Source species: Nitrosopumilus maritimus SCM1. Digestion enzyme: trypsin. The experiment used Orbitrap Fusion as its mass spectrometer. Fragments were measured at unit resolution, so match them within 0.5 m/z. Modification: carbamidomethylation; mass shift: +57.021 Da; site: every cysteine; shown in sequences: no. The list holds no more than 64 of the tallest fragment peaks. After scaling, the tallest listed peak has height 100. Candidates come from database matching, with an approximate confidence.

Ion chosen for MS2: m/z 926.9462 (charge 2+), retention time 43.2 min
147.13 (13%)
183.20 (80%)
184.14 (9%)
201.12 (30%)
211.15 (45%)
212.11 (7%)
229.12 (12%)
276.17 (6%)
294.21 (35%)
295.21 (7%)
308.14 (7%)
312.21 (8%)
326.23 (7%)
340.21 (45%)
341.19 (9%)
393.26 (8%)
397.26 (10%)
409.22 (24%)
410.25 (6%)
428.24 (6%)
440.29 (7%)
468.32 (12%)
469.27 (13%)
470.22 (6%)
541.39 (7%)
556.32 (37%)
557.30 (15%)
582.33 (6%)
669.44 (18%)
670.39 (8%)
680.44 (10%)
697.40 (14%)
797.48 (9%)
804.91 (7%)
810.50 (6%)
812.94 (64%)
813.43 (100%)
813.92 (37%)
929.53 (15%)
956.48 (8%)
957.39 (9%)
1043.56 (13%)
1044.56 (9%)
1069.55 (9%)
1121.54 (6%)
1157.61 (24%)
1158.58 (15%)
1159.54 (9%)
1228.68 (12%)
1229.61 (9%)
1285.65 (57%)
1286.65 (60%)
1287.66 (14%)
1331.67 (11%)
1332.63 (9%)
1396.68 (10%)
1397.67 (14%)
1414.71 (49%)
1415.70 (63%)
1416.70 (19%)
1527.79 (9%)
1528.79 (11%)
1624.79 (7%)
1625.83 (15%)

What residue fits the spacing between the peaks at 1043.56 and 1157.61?
The gap amounts to 114.05; the matching residue is asparagine (N) at residue mass 114.04.

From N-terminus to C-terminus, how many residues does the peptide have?
16 residues.

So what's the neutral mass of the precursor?
1851.878 Da, where the mass equals 2 times (m/z − 1.00728).

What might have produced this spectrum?
- EVPIEGANDMQIFDFK	high, 99%

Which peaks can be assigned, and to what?
147.13 = y1; 201.12 = a2; 211.15 = b2-H2O; 229.12 = b2; 276.17 = y2-H2O; 294.21 = y2; 308.14 = b3-H2O; 326.23 = b3; 409.22 = y3; 410.25 = y3 isotope; 556.32 = y4; 557.30 = y4 isotope; 669.44 = y5; 670.39 = y5 isotope; 797.48 = y6; 810.50 = b8; 812.94 = y14^2+; 1043.56 = y8; 1044.56 = y8 isotope; 1157.61 = y9; 1158.58 = y9 isotope; 1228.68 = y10; 1229.61 = y10 isotope; 1285.65 = y11; 1396.68 = y12-H2O; 1397.67 = y12-NH3; 1414.71 = y12; 1527.79 = y13; 1528.79 = y13 isotope; 1624.79 = y14

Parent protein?
Hsp20/alpha crystallin family protein (Nmar_1406, A9A3P0), residues 144 to 159.

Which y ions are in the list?
y1, y2, y3, y4, y5, y6, y8, y9, y10, y11, y12, y13 and y14.

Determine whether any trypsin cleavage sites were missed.
No, none.